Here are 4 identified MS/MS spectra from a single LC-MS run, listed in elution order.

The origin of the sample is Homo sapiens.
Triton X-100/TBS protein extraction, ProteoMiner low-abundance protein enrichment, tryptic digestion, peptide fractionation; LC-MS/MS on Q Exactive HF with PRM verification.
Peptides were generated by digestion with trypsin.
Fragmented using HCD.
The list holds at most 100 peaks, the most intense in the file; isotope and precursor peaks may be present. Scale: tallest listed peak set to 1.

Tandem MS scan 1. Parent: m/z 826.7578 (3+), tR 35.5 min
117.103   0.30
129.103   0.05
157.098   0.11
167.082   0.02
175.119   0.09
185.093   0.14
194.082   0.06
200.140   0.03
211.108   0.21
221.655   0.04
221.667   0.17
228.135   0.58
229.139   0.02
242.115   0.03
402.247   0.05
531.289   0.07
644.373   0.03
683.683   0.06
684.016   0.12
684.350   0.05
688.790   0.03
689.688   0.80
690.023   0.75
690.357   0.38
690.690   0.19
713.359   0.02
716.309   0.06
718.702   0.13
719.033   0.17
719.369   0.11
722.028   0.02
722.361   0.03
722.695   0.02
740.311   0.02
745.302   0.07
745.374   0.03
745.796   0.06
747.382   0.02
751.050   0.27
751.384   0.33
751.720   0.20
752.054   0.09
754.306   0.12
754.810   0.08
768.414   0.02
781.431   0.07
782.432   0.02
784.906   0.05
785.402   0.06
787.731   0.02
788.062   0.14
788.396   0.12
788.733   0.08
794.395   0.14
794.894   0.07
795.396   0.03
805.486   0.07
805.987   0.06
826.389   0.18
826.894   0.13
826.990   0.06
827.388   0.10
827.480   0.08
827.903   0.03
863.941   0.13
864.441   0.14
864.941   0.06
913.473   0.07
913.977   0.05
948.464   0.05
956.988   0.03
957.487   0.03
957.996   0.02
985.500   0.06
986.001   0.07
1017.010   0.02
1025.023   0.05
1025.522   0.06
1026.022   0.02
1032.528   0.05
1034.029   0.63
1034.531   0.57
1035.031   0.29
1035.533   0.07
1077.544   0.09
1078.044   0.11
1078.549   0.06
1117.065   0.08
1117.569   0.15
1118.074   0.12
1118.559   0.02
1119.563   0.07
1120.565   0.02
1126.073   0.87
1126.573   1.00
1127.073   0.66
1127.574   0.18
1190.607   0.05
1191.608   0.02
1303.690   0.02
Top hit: VQPSPGSVGTHQLASGGHHIEVQR - 99%
Ions assigned:
int(VG-CO): 129.10
int(VG): 157.10
int(PS-H2O): 167.08
y(1): 175.12
int(PS): 185.09
a(2): 200.14
b(2)-NH3: 211.11
b(2): 228.14
b(2) 13C: 229.14
int(SPG): 242.12
y(3): 402.25
y(4): 531.29
y(5): 644.37
y(21)^3: 718.70
y(21)^3 13C: 719.03
y(21)^3 13C2: 719.37
y(22)^3: 751.05
y(22)^3 13C: 751.38
y(22)^3 13C2: 751.72
y(22)^3 13C3: 752.05
y(6): 781.43
y(6) 13C: 782.43
y(14)^2: 784.91
y(14)^2 13C: 785.40
y(16)^2: 863.94
y(16)^2 13C: 864.44
y(16)^2 13C2: 864.94
y(17)^2: 913.47
y(17)^2 13C: 913.98
y(18)^2: 956.99
y(18)^2 13C: 957.49
y(18)^2 13C2: 958.00
y(19)^2: 985.50
y(19)^2 13C: 986.00
y(20)-H2O^2: 1025.02
y(20)-H2O^2 13C: 1025.52
y(20)-H2O^2 13C2: 1026.02
y(9): 1032.53
y(20)^2: 1034.03
y(20)^2 13C: 1034.53
y(20)^2 13C2: 1035.03
y(20)^2 13C3: 1035.53
y(21)^2: 1077.54
y(21)^2 13C: 1078.04
y(21)^2 13C2: 1078.55
y(22)-H2O^2: 1117.07
y(22)-NH3^2: 1117.57
y(22)-NH3^2 13C: 1118.07
y(10): 1119.56
y(10) 13C: 1120.57
y(22)^2: 1126.07
y(22)^2 13C: 1126.57
y(22)^2 13C2: 1127.07
y(22)^2 13C3: 1127.57
y(11): 1190.61
y(11) 13C: 1191.61
y(12): 1303.69

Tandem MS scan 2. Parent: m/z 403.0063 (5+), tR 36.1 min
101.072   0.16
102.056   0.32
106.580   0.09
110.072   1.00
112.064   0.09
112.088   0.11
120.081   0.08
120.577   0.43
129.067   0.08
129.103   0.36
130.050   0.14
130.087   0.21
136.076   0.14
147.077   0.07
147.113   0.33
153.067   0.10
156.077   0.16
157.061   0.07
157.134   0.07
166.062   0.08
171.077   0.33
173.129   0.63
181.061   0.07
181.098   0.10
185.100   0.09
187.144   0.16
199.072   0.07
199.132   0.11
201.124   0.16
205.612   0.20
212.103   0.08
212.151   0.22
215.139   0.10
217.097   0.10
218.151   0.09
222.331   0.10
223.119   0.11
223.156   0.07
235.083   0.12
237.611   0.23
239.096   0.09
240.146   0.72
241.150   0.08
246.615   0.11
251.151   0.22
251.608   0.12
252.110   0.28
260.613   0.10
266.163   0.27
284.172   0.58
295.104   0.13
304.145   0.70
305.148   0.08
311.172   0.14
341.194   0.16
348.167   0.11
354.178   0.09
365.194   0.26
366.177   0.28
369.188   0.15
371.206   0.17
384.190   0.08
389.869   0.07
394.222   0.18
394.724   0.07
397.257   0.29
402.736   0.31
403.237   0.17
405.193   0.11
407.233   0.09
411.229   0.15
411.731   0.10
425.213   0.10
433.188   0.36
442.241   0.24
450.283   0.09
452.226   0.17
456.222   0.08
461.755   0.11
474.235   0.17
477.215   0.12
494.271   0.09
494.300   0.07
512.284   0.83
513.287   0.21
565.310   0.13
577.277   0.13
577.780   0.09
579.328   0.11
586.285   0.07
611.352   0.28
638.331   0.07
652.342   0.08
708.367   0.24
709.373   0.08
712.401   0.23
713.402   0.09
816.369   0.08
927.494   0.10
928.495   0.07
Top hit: RM(ox)ESSINHISQTVDIHK - 99%
Ions assigned:
immonium Q: 101.07
immonium E: 102.06
immonium H: 110.07
immonium R-NH3: 112.09
y(1)-H2O: 129.10
y(1)-NH3: 130.09
y(1): 147.11
y(3)^2: 199.13
b(3)^2: 217.10
b(2)-CH4SO: 240.15
b(2)-CH4SO 13C: 241.15
b(4)-H2O^2: 251.61
b(4)^2: 260.61
y(2)-H2O: 266.16
y(2): 284.17
b(2): 304.15
b(2) 13C: 305.15
int(INH): 365.19
int(DIH): 366.18
b(3)-CH4SO: 369.19
y(3): 397.26
a(3): 405.19
b(3): 433.19
int(SINH): 452.23
b(4)-CH4SO: 456.22
b(8)-H2O^2: 477.22
y(4)-H2O: 494.27
y(4): 512.28
y(4) 13C: 513.29
b(10)-H2O^2: 577.28
b(10)-H2O^2 13C: 577.78
b(10)^2: 586.29
y(5): 611.35
y(6): 712.40
y(6) 13C: 713.40
b(7)-H2O: 816.37
y(8): 927.49
y(8) 13C: 928.50

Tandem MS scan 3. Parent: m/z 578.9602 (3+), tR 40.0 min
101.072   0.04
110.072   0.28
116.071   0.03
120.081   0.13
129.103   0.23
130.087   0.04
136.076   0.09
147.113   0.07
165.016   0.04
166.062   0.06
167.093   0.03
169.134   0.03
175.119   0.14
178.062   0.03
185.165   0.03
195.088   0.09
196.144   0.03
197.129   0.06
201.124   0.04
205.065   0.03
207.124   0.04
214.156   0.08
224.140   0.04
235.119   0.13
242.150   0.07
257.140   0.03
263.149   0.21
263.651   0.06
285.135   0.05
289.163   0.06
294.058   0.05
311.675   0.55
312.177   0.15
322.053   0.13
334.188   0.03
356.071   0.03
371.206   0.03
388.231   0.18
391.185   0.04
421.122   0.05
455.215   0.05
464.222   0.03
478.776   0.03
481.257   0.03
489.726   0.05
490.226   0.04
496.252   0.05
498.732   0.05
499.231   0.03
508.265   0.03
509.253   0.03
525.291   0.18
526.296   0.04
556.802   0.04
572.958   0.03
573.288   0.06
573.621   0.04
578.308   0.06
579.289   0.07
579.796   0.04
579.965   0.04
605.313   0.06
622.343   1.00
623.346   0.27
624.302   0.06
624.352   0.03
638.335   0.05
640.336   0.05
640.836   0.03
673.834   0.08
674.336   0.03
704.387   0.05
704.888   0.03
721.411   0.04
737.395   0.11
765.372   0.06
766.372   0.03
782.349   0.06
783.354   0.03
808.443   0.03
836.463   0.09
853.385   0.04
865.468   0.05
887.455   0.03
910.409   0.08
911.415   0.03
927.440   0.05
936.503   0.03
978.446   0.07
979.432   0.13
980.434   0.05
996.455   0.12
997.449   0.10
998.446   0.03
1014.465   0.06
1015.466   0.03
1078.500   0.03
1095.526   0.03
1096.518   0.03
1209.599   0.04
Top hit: QLFHGTDAGSVPHVNR - 99%
Ions assigned:
a(1): 101.07
immonium H: 110.07
immonium F: 120.08
int(HG-CO): 167.09
int(VP-CO): 169.13
y(1): 175.12
int(HG): 195.09
int(VP): 197.13
int(PH-CO): 207.12
a(2): 214.16
b(2)-H2O: 224.14
int(PH): 235.12
b(2): 242.15
int(FH-CO): 257.14
y(4)^2: 263.15
y(4)^2 13C: 263.65
int(FH): 285.14
y(2): 289.16
y(5)^2: 311.68
y(5)^2 13C: 312.18
int(VPH): 334.19
b(3)-H2O: 371.21
y(3): 388.23
b(7)-H2O^2: 391.19
b(9)-H2O^2: 455.22
b(9)^2: 464.22
b(10)-H2O^2: 498.73
b(10)-H2O^2 13C: 499.23
b(4)-H2O: 508.27
b(4)-NH3: 509.25
y(4): 525.29
y(4) 13C: 526.30
parent-H2O^3: 572.96
parent-NH3^3: 573.29
parent-NH3^3 13C: 573.62
y(5): 622.34
y(5) 13C: 623.35
y(5) 13C2: 624.35
y(13)^2: 673.83
y(13)^2 13C: 674.34
y(6)-NH3: 704.39
y(6): 721.41
b(7)-NH3: 782.35
b(7)-NH3 13C: 783.35
y(7): 808.44
b(8)-NH3: 853.39
y(8): 865.47
b(9)-NH3: 910.41
b(9)-NH3 13C: 911.42
b(9): 927.44
y(9): 936.50
b(10)-H2O: 996.46
b(10): 1014.47
b(10) 13C: 1015.47
b(11)-H2O: 1095.53
y(12): 1209.60

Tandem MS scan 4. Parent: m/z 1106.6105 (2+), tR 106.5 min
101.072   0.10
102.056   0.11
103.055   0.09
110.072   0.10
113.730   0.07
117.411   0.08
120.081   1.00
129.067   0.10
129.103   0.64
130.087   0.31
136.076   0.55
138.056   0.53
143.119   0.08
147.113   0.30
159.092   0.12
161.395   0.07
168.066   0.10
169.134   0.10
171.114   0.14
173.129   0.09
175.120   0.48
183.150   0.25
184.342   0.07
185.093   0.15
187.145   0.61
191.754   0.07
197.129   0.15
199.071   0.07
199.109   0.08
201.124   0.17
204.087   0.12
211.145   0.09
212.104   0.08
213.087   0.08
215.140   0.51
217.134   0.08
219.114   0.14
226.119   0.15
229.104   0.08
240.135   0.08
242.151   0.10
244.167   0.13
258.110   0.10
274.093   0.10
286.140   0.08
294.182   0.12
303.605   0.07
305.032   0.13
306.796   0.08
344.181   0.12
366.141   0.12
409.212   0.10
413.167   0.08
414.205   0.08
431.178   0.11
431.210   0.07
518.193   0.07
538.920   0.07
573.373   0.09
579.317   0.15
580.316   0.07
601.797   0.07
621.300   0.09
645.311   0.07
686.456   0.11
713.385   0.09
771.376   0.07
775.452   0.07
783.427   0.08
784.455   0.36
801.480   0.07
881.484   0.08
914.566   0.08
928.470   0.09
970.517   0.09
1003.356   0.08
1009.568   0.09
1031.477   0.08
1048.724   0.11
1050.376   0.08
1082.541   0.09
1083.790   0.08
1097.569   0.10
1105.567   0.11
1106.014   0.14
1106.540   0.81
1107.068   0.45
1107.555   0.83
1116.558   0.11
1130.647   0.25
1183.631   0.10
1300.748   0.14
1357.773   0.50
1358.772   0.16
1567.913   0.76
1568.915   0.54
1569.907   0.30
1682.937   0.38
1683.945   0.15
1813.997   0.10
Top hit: TLESVDPLGGLN(deam)TIDILTAIR - 99%
Ions assigned:
immonium E: 102.06
y(1): 175.12
a(2): 187.15
b(2)-H2O: 197.13
b(2): 215.14
int(GLN(deam)): 286.14
b(3): 344.18
int(ESVD): 431.18
b(4): 431.21
y(5): 573.37
b(6): 645.31
y(6): 686.46
y(15)-H2O^2: 775.45
y(15)^2: 784.46
y(7): 801.48
y(8): 914.57
y(10): 1130.65
y(12): 1300.75
y(13): 1357.77
y(13) 13C: 1358.77
y(15): 1567.91
y(15) 13C: 1568.92
y(15) 13C2: 1569.91
y(16): 1682.94
y(16) 13C: 1683.95